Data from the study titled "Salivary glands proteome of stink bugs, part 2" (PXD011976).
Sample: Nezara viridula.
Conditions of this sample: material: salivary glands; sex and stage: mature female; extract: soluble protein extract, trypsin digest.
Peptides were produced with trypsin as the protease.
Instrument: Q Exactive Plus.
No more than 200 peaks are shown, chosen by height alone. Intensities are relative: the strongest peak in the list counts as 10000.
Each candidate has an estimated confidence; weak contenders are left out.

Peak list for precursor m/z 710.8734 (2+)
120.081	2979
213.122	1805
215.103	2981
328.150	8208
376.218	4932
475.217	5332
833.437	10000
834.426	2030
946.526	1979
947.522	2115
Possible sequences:
1) [+42.0106]-AVDFLSQLESAAK [strong, 90%]
Theoretical neutral mass: 1419.7246 Da; Error: +5.4 ppm; Explained intensity: 95%; Organism: Nezara viridula; Residues whose order the peaks leave open: A1-V2, S6-E9, S10-K13
Fragment assignments: 376.218 y4; 833.437 y8; 946.526 y9; 213.122 b2; 328.150 b3; 475.217 b4; 215.103 int VD; 120.081 imm. F; 947.522 y9 isotope